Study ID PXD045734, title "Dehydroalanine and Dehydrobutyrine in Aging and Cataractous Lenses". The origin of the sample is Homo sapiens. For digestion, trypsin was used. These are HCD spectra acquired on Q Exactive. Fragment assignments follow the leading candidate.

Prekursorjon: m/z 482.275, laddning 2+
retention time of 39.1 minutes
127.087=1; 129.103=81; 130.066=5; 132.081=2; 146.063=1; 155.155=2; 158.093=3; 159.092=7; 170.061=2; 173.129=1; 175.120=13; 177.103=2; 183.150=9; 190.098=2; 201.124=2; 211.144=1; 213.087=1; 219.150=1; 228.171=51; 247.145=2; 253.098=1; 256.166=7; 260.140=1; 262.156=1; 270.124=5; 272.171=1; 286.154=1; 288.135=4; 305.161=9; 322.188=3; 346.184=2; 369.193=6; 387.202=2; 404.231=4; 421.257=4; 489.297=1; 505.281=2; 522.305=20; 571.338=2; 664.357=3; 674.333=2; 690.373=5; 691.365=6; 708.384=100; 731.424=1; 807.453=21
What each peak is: 129.103 is a1; 158.093 is y1-NH3; 159.092 is W immonium; 173.129 is internal TV-CO; 175.120 is y1; 201.124 is internal TV; 219.150 is internal VF-CO; 228.171 is a2; 247.145 is internal VF; 256.166 is b2; 260.140 is internal WT-CO; 270.124 is internal WT-H2O; 286.154 is internal VW; 288.135 is internal WT; 305.161 is y2-NH3; 322.188 is y2; 346.184 is y5-NH3++; 369.193 is internal VWT-H2O; 387.202 is internal VWT; 404.231 is y6++; 421.257 is y3; 505.281 is y4-NH3; 522.305 is y4; 690.373 is y5-H2O; 691.365 is y5-NH3; 708.384 is y5; 807.453 is y6
Putative peptide: (+57.02)-VVWTVFR
Certainty: very likely
Modified residues: carbamidomethylation on the N-terminus
Molecular formula: C47H70N12O10
Calculated monoisotopic mass: 962.5338 Da
Explained intensity: 89%
Bond coverage: 6 of 6
From protein: Carbonic anhydrase 4 (CA4, P22748)
Location: 233-239
Organism: Homo sapiens
Observed mass: 962.535 Da
Order not fixed by the main ion series: none